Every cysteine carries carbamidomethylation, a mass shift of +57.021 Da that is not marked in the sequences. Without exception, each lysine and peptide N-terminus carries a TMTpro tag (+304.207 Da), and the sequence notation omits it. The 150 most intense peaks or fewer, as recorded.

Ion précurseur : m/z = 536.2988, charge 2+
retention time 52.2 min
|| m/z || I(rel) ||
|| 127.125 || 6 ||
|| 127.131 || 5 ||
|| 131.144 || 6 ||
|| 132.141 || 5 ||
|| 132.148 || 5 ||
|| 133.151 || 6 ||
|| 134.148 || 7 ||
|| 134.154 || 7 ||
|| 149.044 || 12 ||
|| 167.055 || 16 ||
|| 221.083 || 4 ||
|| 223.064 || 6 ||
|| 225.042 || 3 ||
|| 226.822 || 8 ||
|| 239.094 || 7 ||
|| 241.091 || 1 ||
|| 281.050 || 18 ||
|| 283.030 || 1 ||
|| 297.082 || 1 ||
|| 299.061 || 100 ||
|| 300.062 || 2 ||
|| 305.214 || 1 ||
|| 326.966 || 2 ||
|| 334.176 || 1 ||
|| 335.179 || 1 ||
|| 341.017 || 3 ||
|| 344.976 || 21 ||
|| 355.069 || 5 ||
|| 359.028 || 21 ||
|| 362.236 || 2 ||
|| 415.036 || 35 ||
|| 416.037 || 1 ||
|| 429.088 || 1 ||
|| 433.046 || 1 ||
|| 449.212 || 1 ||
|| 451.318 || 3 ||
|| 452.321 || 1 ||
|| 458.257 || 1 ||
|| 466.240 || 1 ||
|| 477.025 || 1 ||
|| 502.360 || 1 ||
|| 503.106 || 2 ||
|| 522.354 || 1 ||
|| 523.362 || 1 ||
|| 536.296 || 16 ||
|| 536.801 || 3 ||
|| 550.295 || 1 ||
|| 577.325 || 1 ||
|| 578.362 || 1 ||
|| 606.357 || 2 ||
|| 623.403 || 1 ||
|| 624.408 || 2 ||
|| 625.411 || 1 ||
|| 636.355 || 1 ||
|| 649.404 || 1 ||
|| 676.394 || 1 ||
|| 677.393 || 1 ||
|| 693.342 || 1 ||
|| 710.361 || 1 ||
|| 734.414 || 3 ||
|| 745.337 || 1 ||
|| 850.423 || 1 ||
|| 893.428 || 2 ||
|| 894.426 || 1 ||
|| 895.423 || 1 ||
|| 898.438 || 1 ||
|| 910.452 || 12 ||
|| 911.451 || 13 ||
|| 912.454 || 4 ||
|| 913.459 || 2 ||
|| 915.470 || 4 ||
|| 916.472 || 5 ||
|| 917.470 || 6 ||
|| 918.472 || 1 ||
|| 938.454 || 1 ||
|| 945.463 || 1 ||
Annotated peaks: 127.125: tag reporter, 127.131: tag reporter, 131.144: tag reporter, 132.141: tag reporter, 132.148: tag reporter, 133.151: tag reporter, 134.148: tag reporter, 134.154: tag reporter, 305.214: tag ion, 362.236: b1, 449.212: y4-NH3, 466.240: y4, 536.296: precursor 2+, 536.801: precursor 2+ 13C, 578.362: a3, 606.357: b3, 677.393: b4, 710.361: y6, 734.414: b5
Interpretation: GPFAGYR
Assignment confidence: 90%
Other possibilities: none
Elemental formula: C44[13C]7H75N11[15N]2O12
Calculated monoisotopic mass: 1070.5834 Da
Matched intensity: 18%
Protein: Vitamin B12-dependent ribonucleotide reductase (nrdJ, Q6MNP6)
Residues: 496-502
Measured neutral mass: 1070.583 Da
Order not shown by the fragments: P2-F3, Y6-R7

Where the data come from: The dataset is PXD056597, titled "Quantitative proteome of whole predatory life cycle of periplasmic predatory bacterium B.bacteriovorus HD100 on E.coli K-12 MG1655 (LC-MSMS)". The sample was sourced from Bdellovibrio bacteriovorus HD100. Sample details: strain: HD100 and K-12 MG1655; material: cell pellet; genotype: wild type; medium: Ca/HEPES buffer. Digestion protease: trypsin. Spectrometer: Orbitrap Fusion Lumos.